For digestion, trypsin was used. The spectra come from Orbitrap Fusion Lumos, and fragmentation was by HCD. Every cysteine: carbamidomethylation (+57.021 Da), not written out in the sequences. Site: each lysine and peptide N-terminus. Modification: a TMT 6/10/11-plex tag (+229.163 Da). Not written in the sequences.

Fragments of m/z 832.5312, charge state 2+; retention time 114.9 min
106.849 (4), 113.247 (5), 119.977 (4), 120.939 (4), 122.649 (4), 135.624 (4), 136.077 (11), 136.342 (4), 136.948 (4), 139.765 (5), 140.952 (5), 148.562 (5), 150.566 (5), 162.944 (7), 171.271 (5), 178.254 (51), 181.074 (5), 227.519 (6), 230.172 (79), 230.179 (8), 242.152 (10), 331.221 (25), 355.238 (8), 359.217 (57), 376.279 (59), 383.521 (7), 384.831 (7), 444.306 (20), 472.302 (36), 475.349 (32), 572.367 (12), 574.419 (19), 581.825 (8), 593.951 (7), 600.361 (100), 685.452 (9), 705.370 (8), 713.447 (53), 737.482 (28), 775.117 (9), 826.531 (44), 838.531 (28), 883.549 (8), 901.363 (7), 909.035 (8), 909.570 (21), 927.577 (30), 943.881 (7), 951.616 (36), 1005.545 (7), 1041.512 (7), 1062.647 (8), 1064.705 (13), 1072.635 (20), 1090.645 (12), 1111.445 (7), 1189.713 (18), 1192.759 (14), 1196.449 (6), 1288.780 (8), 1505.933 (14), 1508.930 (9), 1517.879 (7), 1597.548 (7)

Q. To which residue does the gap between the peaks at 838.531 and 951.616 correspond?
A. The gap amounts to 113.085; the matching residue is leucine or isoleucine (L/I) at residue mass 113.084.

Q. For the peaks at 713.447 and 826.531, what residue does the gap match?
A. The gap amounts to 113.084; the matching residue is leucine or isoleucine (L/I) at residue mass 113.084.

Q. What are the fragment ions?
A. 600.361 b3 | 230.172 tag ion | 376.279 y1 | 359.217 b1 | 713.447 b4 | 826.531 b5 | 951.616 y6 | 472.302 b2 | 475.349 y2 | 927.577 b6 | 737.482 y4 | 838.531 y5 | 331.221 a1 | 909.570 b6-H2O | 444.306 a2 | 1072.635 b7-H2O | 574.419 y3 | 1189.713 b8 | 1192.759 y8 | 1064.705 y7 | 572.367 a3 | 1090.645 b7 | 136.077 imm. Y | 242.152 int. LQ | 685.452 a4 | 355.238 int. LQI | 1288.780 b9 | 1062.647 a7

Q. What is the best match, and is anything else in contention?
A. ELQILTYVVK
Probability correct: 0.99

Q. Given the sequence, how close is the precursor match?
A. +9.2 ppm, based on a calculated m/z of 832.5236.